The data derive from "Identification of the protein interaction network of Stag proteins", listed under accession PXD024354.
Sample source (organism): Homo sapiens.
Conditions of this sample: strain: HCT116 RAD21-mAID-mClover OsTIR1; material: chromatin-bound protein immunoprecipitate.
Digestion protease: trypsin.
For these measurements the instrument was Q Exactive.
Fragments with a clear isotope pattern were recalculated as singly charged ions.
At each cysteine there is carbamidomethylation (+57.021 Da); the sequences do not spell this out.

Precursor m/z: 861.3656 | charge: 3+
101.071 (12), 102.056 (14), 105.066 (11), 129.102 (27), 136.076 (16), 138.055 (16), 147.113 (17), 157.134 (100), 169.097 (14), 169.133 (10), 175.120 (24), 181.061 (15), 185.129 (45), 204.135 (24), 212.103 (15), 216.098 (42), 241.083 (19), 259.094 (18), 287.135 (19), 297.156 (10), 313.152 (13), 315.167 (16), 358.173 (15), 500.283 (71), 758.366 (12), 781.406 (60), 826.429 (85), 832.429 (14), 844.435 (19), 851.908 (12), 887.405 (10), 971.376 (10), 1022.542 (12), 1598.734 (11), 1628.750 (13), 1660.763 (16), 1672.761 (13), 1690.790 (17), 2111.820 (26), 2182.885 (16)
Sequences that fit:
#1 ALSQAAVEEEEEEEEEEEPAQGK with a sodium ion in place of a proton (+21.982 Da) (unlocalised) (toss-up, 40%)
Fragment ions:
a2 157.134
y5 500.283
b2 185.129
y1-H2O 129.102
y18 2111.820
y2 204.135
internal-SQA 287.135
y1 147.113
y6^2+ 315.167
y19 2182.885
internal-SQAA 358.173
Imm-E 102.056
y7 758.366
Imm-Q 101.071
y16^2+ 971.376
internal-PAQ 297.156
y8 887.405